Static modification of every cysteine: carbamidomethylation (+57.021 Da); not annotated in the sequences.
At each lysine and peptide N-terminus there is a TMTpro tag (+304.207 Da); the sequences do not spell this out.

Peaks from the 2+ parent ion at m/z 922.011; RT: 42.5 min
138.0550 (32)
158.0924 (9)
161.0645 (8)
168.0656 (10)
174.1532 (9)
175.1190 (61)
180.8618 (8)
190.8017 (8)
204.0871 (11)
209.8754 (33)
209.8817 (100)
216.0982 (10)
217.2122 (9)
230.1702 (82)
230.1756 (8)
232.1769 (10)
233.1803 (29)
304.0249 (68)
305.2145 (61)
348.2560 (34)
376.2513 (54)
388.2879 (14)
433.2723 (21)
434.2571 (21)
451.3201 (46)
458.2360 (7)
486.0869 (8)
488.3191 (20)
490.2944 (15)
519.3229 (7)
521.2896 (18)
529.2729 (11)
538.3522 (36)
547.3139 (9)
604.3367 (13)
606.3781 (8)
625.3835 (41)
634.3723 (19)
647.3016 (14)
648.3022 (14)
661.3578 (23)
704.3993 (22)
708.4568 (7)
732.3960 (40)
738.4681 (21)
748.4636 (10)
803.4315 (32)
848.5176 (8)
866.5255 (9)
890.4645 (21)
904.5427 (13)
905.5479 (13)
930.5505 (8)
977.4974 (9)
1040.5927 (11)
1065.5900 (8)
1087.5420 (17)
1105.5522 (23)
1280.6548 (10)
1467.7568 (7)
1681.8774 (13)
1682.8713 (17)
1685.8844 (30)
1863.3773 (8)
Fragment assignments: y1 +K = 451.3201 | y2 +S = 538.3522 | y3 +S = 625.3835 | y4 +L = 738.4681 | y5 +Q = 866.5255 | y7 +SS = 1040.5927 | b1 +A = 376.2513 | b2 +G = 433.2723 | b3 +G = 490.2944 | b4 +G = 547.3139 | b5 +G = 604.3367 | b6 +G = 661.3578 | b7 +A = 732.3960 | b8 +A = 803.4315 | b9 +S = 890.4645 | b10 +S = 977.4974 | b11 +Q = 1105.5522 | y5-18 = 848.5176 | b11-18 = 1087.5420 | a1 = 348.2560 | a4 = 519.3229 | a7 = 704.3993 | whole tag = 305.2145
Peptide call: AGGGGGAASSQLSSK
ID confidence: secure, 99%
Mods: only the fixed ones
Molecular formula: C64[13C]14H133N19[15N]4O27
Share of listed intensity explained: 41%
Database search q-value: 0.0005
Precursor neutral mass: 1842.007 Da
Residues whose order the peaks leave open: none

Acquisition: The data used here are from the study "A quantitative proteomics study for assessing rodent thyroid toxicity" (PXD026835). Organism: Rattus norvegicus. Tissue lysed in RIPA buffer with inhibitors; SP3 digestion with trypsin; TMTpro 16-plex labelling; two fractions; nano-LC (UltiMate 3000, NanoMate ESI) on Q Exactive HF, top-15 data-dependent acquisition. Proteolysis was carried out with trypsin. The peptide ions were fragmented by HCD; the mass spectrometer was Q Exactive HF.